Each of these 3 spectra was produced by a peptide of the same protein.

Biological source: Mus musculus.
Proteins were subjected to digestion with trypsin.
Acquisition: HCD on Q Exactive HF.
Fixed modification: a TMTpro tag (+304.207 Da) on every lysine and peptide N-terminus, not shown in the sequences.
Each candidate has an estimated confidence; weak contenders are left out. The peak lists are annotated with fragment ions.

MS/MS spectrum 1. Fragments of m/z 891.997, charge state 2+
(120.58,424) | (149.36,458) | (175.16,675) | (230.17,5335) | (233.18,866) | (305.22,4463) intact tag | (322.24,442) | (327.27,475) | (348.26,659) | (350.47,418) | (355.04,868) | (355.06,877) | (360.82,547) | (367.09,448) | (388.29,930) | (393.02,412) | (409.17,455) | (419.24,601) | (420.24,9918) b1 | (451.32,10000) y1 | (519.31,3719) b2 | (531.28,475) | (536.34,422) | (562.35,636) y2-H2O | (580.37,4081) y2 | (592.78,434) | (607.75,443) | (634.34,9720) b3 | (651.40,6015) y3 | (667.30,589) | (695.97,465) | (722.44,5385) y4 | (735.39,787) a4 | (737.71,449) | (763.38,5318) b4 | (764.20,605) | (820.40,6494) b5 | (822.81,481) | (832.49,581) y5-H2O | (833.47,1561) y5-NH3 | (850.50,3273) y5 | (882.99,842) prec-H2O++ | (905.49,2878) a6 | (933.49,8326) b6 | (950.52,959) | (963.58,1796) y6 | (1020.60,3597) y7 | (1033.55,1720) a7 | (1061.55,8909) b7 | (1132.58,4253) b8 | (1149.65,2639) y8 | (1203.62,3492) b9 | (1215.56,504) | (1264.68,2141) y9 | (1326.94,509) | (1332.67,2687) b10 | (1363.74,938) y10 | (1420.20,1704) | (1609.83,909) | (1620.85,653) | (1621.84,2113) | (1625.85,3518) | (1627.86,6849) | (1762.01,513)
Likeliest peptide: DVDEGLQAAEK (prob. 99%)

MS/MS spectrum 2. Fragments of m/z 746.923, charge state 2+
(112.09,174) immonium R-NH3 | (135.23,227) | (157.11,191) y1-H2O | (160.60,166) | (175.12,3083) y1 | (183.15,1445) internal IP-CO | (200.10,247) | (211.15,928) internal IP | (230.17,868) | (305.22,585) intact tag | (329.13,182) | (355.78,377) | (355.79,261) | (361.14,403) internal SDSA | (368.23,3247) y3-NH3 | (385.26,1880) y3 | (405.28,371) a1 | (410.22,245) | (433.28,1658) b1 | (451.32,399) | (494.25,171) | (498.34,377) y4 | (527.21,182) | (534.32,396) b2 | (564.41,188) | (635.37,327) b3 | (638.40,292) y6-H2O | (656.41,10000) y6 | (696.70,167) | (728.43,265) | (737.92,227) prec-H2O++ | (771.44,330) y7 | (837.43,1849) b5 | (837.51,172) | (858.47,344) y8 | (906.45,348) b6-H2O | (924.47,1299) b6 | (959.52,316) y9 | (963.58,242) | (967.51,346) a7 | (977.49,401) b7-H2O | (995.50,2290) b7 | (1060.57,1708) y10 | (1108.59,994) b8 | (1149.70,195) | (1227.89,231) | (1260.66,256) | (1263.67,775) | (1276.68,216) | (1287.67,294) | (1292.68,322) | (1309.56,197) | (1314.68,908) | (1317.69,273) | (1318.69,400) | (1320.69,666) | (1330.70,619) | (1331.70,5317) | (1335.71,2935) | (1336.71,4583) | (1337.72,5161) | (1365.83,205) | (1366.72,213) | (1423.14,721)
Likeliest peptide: QTTSDSAIPIR (prob. 99%)

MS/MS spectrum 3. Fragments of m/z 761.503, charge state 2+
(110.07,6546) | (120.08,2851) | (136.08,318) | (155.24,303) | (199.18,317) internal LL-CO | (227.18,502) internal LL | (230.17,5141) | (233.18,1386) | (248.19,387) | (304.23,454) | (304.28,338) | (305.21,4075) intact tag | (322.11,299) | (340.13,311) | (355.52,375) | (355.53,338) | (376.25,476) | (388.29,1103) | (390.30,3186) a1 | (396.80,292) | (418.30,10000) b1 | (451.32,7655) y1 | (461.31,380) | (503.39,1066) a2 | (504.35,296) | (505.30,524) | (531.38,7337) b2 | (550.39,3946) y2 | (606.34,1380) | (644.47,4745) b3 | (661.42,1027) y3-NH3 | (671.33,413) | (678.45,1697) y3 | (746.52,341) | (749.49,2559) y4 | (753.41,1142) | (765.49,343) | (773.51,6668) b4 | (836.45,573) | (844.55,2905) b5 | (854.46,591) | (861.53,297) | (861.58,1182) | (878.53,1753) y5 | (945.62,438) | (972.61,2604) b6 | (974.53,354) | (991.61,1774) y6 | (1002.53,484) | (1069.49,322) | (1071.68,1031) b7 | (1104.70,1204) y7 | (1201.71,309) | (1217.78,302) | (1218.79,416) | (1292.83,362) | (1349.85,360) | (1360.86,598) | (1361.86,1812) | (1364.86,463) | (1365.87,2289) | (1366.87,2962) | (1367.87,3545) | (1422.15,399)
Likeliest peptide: LLLEAQVK (prob. 99%)

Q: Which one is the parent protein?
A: Acetyl-CoA carboxylase 2 (Acacb, E9Q4Z2).